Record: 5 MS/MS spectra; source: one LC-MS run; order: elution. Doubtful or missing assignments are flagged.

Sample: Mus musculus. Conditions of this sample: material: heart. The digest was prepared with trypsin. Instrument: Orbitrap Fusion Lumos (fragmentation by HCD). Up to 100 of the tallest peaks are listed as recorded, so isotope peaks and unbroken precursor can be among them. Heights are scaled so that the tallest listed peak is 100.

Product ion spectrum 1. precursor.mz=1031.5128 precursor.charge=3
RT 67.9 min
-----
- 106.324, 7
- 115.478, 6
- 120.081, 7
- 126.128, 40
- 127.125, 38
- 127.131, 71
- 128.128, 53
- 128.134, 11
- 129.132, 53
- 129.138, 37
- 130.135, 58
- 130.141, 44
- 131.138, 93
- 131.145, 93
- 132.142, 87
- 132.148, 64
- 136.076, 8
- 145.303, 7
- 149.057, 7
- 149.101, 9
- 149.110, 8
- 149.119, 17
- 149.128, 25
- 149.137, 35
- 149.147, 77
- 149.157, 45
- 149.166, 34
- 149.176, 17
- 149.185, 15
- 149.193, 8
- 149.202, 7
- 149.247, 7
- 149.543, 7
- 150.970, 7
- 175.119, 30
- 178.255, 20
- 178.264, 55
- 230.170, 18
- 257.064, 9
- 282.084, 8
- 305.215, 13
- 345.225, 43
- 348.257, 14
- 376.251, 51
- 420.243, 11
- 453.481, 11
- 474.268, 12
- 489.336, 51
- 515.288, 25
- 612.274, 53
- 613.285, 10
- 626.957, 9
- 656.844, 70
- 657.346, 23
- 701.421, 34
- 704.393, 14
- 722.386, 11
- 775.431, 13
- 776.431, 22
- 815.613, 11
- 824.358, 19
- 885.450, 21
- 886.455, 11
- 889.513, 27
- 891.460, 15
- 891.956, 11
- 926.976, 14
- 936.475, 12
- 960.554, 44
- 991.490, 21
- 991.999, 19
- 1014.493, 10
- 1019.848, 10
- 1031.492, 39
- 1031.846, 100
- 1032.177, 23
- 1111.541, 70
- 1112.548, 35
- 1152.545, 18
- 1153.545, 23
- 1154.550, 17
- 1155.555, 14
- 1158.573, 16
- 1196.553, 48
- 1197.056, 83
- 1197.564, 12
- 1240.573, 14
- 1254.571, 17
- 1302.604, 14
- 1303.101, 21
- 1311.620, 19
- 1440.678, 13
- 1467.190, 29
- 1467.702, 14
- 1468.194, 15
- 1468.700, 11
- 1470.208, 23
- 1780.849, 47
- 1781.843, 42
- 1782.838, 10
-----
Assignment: (tmtpro)-ALPN(deam)GRDAPDGPSVEAEPEYTFEGLR
Probability: 0.99
Lower-ranked matches: none in contention
PTMs: a TMTpro tag on the N-terminus and deamidation on N4
Organism: Mus musculus
Order not shown by the fragments: P3-N4, G5-D7, A8-D10, G11-V14, T21-F22, G24-L25
Peak annotations: imm F (120.08) | reporter ion (126.13) | reporter ion (127.13) | reporter ion (127.13) | reporter ion (128.13) | reporter ion (128.13) | reporter ion (129.13) | reporter ion (129.14) | reporter ion (130.14) | reporter ion (130.14) | reporter ion (131.14) | reporter ion (131.15) | reporter ion (132.14) | reporter ion (132.15) | imm Y (136.08) | y1 (175.12) | intact tag (305.22) | y3 (345.23) | a1 (348.26) | b1 (376.25) | y4 (474.27) | b2 (489.34) | b7^2 (515.29) | y10-NH3^2 (612.27) | internal-PSVEAE (613.29) | b10^2 (656.84) | b10^2 isotope (657.35) | b4 (701.42) | y6 (722.39) | y7 (885.45) | y7 isotope (886.46) | b15^2 (891.46) | b15^2 isotope (891.96) | b16^2 (926.98) | b17^2 (991.49) | b17^2 isotope (992.00) | y8 (1014.49) | y9 (1111.54) | y9 isotope (1112.55) | y22^2 (1196.55) | y22^2 isotope (1197.06) | y22^2 2nd isotope (1197.56) | y10 (1240.57) | y24^2 (1302.60) | y24^2 isotope (1303.10) | y11 (1311.62) | y12 (1440.68) | y16 (1780.85) | y16 isotope (1781.84) | y16 2nd isotope (1782.84)

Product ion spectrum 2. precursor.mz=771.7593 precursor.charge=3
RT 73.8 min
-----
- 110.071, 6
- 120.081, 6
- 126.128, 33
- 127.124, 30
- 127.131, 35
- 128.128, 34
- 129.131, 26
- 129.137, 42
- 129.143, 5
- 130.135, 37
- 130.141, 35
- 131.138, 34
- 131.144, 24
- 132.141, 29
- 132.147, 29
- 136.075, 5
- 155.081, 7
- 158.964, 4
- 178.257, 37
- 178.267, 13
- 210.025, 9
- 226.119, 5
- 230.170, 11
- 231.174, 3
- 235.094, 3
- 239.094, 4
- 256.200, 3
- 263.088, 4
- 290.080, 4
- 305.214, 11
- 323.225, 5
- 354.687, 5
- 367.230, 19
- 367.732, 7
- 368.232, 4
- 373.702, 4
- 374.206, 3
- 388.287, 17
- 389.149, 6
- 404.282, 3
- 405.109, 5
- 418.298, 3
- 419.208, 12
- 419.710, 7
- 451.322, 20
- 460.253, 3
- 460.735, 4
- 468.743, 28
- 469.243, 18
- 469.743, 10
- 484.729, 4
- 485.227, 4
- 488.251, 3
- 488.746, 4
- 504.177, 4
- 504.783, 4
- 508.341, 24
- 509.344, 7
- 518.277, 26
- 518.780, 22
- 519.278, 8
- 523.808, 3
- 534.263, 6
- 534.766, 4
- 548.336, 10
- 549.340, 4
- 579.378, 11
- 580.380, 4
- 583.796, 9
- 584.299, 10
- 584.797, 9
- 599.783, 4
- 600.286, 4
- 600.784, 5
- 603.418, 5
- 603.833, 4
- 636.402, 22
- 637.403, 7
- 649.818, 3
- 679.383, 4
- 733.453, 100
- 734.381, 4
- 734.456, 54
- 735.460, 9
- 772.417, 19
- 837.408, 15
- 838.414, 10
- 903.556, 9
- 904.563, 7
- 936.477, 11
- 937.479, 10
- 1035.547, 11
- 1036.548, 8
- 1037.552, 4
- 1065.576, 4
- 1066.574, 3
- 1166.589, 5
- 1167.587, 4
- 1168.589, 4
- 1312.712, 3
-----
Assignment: K(tmtpro)DC(cam)EVVMMIGLPGAGK(tmtpro)
Probability: 0.65
Lower-ranked matches: (tmtpro)-KDC(cam)EVVMMIGLPGAGK(tmtpro), probability 0.35
Organism: Mus musculus
Peak annotations under the best match: reporter ion (126.13) | reporter ion (127.12) | reporter ion (127.13) | reporter ion (128.13) | reporter ion (129.13) | reporter ion (129.14) | reporter ion (129.14) | reporter ion (130.14) | reporter ion (130.14) | reporter ion (131.14) | reporter ion (131.14) | reporter ion (132.14) | reporter ion (132.15) | internal-PG (155.08) | internal-PGA (226.12) | internal-MM-CO (235.09) | internal-MM (263.09) | internal-C(cam)E (290.08) | intact tag (305.21) | b3^2 (354.69) | y5^2 (367.23) | y5^2 isotope (367.73) | y5^2 2nd isotope (368.23) | internal-C(cam)EV (389.15) | internal-DC(cam)E (405.11) | b4^2 (419.21) | b4^2 isotope (419.71) | y1 (451.32) | b5^2 (468.74) | b5^2 isotope (469.24) | b5^2 2nd isotope (469.74) | internal-DC(cam)EV (504.18) | y2 (508.34) | y2 isotope (509.34) | b6^2 (518.28) | b6^2 isotope (518.78) | b6^2 2nd isotope (519.28) | b2 (548.34) | b2 isotope (549.34) | y3 (579.38) | y3 isotope (580.38) | b7^2 (583.80) | b7^2 isotope (584.30) | b7^2 2nd isotope (584.80) | y4 (636.40) | y4 isotope (637.40) | y5 (733.45) | y5 isotope (734.46) | y5 2nd isotope (735.46) | b4 (837.41) | b4 isotope (838.41) | y7 (903.56) | y7 isotope (904.56) | b5 (936.48) | b5 isotope (937.48) | b6 (1035.55) | b6 isotope (1036.55) | b6 2nd isotope (1037.55) | b7 (1166.59) | b7 isotope (1167.59) | b7 2nd isotope (1168.59)

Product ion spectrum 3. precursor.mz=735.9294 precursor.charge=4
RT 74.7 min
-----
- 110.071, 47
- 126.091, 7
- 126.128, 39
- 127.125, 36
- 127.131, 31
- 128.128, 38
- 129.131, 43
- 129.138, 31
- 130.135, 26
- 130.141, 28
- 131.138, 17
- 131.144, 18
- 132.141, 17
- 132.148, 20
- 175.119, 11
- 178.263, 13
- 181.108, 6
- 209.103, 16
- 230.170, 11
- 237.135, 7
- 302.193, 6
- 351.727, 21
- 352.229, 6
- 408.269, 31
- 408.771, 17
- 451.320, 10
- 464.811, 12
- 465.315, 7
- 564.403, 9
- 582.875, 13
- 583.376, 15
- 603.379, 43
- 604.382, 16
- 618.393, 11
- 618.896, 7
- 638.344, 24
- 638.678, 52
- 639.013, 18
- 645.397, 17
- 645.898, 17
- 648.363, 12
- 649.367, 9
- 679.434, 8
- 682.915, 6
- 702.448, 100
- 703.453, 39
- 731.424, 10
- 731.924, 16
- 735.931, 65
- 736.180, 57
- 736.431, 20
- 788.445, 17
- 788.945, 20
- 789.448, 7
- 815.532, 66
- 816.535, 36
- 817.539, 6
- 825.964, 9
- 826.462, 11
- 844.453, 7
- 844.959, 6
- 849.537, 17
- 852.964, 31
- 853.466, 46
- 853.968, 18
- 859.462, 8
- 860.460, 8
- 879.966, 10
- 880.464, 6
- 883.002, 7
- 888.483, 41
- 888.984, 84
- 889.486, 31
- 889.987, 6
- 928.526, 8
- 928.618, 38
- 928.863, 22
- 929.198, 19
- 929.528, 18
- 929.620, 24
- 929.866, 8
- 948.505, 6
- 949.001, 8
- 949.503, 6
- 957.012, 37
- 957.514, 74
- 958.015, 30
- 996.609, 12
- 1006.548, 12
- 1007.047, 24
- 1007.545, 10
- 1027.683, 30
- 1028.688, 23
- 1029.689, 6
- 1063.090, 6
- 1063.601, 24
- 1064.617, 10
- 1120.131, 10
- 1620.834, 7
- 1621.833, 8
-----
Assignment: (tmtpro)-GLGAVILVHAENGDLIAQEQK(tmtpro)R isolated at M+1
Probability: 0.90
Lower-ranked matches: none in contention
PTMs: a TMTpro tag on the N-terminus and a TMTpro tag on K21
Organism: Mus musculus
Order not shown by the fragments: G1-A4, G13-D14, L15-K21
Peak annotations: imm H (110.07) | reporter ion (126.13) | reporter ion (127.13) | reporter ion (127.13) | reporter ion (128.13) | reporter ion (129.13) | reporter ion (129.14) | reporter ion (130.14) | reporter ion (130.14) | reporter ion (131.14) | reporter ion (131.14) | reporter ion (132.14) | reporter ion (132.15) | y1 (175.12) | internal-HA-CO (181.11) | internal-HA (209.10) | internal-VH (237.14) | b9^2 (582.88) | b9^2 isotope (583.38) | b4 (603.38) | b4 isotope (604.38) | b10^2 (618.39) | b10^2 isotope (618.90) | y14^3 (638.34) | y14^3 isotope (638.68) | y14^3 2nd isotope (639.01) | y8^2 (645.40) | y8^2 isotope (645.90) | b11^2 (682.92) | b5 (702.45) | b5 isotope (703.45) | y10^2 (731.42) | y10^2 isotope (731.92) | y11^2 (788.45) | y11^2 isotope (788.95) | y11^2 2nd isotope (789.45) | b6 (815.53) | b6 isotope (816.54) | b6 2nd isotope (817.54) | b14^2 (825.96) | b14^2 isotope (826.46) | y12-NH3^2 (844.45) | y12-NH3^2 isotope (844.96) | y12^2 (852.96) | y12^2 isotope (853.47) | y12^2 2nd isotope (853.97) | y13-NH3^2 (879.97) | y13-NH3^2 isotope (880.46) | y13^2 (888.48) | y13^2 isotope (888.98) | y13^2 2nd isotope (889.49) | y13^2 3rd isotope (889.99) | b7 (928.62) | y14-NH3^2 (948.51) | y14-NH3^2 isotope (949.00) | y14-NH3^2 2nd isotope (949.50) | y14^2 (957.01) | y14^2 isotope (957.51) | y14^2 2nd isotope (958.02) | y15^2 (1006.55) | y15^2 isotope (1007.05) | y15^2 2nd isotope (1007.55) | b8 (1027.68) | b8 isotope (1028.69) | b8 2nd isotope (1029.69) | y16^2 (1063.09)

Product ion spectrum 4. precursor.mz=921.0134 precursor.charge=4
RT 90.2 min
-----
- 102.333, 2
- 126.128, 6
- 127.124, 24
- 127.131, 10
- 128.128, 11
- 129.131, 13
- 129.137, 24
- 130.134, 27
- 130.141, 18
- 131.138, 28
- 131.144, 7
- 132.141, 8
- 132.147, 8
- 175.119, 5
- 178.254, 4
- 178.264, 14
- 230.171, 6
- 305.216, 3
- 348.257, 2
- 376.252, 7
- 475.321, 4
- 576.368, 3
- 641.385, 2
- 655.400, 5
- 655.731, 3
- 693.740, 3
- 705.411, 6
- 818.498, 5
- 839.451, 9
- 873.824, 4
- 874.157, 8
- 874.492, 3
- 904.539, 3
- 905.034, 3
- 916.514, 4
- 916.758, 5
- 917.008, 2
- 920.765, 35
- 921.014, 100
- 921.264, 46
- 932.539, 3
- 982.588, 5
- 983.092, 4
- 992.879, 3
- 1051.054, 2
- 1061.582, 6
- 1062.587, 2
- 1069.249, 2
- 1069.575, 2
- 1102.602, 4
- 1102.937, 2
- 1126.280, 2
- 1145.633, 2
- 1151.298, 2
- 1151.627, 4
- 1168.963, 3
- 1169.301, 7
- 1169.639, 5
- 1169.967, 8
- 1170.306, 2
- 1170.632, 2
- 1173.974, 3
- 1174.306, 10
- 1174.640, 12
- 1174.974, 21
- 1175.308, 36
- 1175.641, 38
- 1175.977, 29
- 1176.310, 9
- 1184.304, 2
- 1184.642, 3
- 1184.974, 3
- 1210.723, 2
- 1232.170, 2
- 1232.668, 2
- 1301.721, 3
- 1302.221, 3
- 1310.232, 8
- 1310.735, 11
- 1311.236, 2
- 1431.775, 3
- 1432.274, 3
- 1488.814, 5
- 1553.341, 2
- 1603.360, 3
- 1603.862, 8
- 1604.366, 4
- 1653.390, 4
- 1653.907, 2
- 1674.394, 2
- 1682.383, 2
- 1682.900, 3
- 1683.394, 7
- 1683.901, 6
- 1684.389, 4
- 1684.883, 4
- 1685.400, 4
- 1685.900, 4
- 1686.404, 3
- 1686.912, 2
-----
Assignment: (tmtpro)-AVTELNEPLSNEDRNLLSVAYK(tmtpro)NVVGAR isolated at M+1
Probability: 0.75
Lower-ranked matches: (tmtpro)-AVTELNEPLSN(deam)EDRNLLSVAYK(tmtpro)NVVGAR, probability 0.10
Organism: Mus musculus
Peak annotations under the best match: reporter ion (126.13) | reporter ion (127.12) | reporter ion (127.13) | reporter ion (128.13) | reporter ion (129.13) | reporter ion (129.14) | reporter ion (130.13) | reporter ion (130.14) | reporter ion (131.14) | reporter ion (131.14) | reporter ion (132.14) | reporter ion (132.15) | y1 (175.12) | intact tag (305.22) | a1 (348.26) | b1 (376.25) | b2 (475.32) | b3 (576.37) | y9^2 (641.39) | y15^3 (655.40) | y15^3 isotope (655.73) | y16^3 (693.74) | b4 (705.41) | b5 (818.50) | y21^3 (873.82) | y21^3 isotope (874.16) | y21^3 2nd isotope (874.49) | y14^2 (904.54) | y14^2 isotope (905.03) | precursor-NH3^4 (916.51) | precursor-NH3^4 isotope (916.76) | precursor-NH3^4 2nd isotope (917.01) | precursor^4 (920.77) | precursor^4 isotope (921.01) | precursor^4 2nd isotope (921.26) | b6 (932.54) | y15^2 (982.59) | y15^2 isotope (983.09) | b7 (1061.58) | b7 isotope (1062.59) | y26^3 (1069.25) | y26^3 isotope (1069.58) | b26^3 (1145.63) | y8 (1210.72) | y21-NH3^2 (1301.72) | y21-NH3^2 isotope (1302.22) | y21^2 (1310.23) | y21^2 isotope (1310.74) | y21^2 2nd isotope (1311.24) | y23^2 (1431.78) | y23^2 isotope (1432.27) | y26^2 (1603.36) | y26^2 isotope (1603.86) | y26^2 2nd isotope (1604.37)

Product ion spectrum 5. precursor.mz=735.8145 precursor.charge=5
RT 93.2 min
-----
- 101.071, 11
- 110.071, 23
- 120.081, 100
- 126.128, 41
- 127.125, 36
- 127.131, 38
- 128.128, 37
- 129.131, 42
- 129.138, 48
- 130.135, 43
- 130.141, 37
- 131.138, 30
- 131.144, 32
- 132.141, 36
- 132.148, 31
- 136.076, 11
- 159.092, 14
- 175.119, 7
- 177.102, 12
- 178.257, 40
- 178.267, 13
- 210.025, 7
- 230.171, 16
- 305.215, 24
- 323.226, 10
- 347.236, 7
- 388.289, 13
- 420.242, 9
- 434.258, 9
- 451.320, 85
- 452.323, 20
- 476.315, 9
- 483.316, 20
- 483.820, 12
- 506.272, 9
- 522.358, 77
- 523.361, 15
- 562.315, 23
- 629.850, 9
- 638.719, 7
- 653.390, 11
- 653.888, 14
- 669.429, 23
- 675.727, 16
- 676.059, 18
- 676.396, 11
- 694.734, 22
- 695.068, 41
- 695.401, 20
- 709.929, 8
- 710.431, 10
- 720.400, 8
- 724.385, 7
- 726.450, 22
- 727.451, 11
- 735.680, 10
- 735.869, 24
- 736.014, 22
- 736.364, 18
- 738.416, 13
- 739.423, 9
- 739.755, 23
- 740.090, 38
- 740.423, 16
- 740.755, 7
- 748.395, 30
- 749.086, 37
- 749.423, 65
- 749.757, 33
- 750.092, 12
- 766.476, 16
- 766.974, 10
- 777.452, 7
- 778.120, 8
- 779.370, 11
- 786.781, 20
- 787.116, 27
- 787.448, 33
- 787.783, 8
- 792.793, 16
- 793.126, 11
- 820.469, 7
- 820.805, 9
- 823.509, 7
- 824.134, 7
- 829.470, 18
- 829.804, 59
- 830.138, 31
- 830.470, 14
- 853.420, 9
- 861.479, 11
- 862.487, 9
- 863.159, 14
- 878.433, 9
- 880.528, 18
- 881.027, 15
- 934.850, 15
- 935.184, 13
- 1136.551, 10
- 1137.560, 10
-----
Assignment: (tmtpro)-DLK(tmtpro)PENLLIDHQGYIQVTDFGFAK(tmtpro) isolated at M+1
Probability: 0.70
Lower-ranked matches: (tmtpro)-DLK(tmtpro)PENLLIDHQ(deam)GYIQVTDFGFAK(tmtpro), probability 0.15
Organism: Mus musculus
Peak annotations under the best match: imm Q (101.07) | imm H (110.07) | imm F (120.08) | reporter ion (126.13) | reporter ion (127.13) | reporter ion (127.13) | reporter ion (128.13) | reporter ion (129.13) | reporter ion (129.14) | reporter ion (130.14) | reporter ion (130.14) | reporter ion (131.14) | reporter ion (131.14) | reporter ion (132.14) | reporter ion (132.15) | imm Y (136.08) | intact tag (305.22) | b1 (420.24) | y1 (451.32) | y1 isotope (452.32) | b3^2 (483.32) | b3^2 isotope (483.82) | y2 (522.36) | y2 isotope (523.36) | b6^2 (653.39) | b6^2 isotope (653.89) | y3 (669.43) | b12^3 (675.73) | b12^3 isotope (676.06) | b12^3 2nd isotope (676.40) | b13^3 (694.73) | b13^3 isotope (695.07) | b13^3 2nd isotope (695.40) | b7^2 (709.93) | b7^2 isotope (710.43) | y4 (726.45) | y4 isotope (727.45) | b14^3 (749.09) | b14^3 isotope (749.42) | b14^3 2nd isotope (749.76) | b14^3 3rd isotope (750.09) | b8^2 (766.48) | b8^2 isotope (766.97) | b15^3 (786.78) | b15^3 isotope (787.12) | b15^3 2nd isotope (787.45) | b15^3 3rd isotope (787.78) | b16^3 (829.47) | b16^3 isotope (829.80) | b16^3 2nd isotope (830.14) | b16^3 3rd isotope (830.47) | b10^2 (880.53) | b10^2 isotope (881.03)